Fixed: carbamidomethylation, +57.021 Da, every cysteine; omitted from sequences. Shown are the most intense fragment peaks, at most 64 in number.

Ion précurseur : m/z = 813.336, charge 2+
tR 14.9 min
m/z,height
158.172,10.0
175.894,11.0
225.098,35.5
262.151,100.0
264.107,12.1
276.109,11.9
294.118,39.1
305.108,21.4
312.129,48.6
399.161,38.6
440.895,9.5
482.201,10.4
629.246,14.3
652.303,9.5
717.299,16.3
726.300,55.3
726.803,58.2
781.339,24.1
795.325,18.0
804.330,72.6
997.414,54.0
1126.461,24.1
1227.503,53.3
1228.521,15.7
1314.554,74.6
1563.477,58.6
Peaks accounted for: 262.151: y2 +SR, 652.303: y5 +QFD, 781.339: y6 +E, 997.414: y8 +TD, 1126.461: y9 +E, 1227.503: y10 +T, 1314.554: y11 +S, 726.300: y12++ +H, 312.129: b3 +SSH, 399.161: b4 +S, 629.246: b6 +TE, 717.299: y12-H2O++, 294.118: b3-H2O, 482.201: b5-H2O, 804.330: p-H2O++, 225.098: internal SH, 726.803: y12++ isotope
Best match: SSHSTETDEQFDSR
Posterior probability: 0.99
Formula: C64H96N20O30
Theoretical neutral mass: 1624.6601 Da
Matched intensity: 81%
Cleavages seen: 8 of 13
Source protein: Cytochrome c oxidase subunit 5A, mitochondrial (PSYICH_LOCUS12015, A0A9P0GJI6)
Position in protein: 32-45
Taxon: Psylliodes chrysocephalus
Termini: one end was not made by the enzyme

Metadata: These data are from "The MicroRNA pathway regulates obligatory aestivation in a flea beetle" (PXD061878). The sample was taken from Psylliodes chrysocephalus. Sample details: material: whole body, adult females (pool of 4). Digestion of the proteins employed trypsin. MS instrument: Q Exactive | fragmentation: HCD.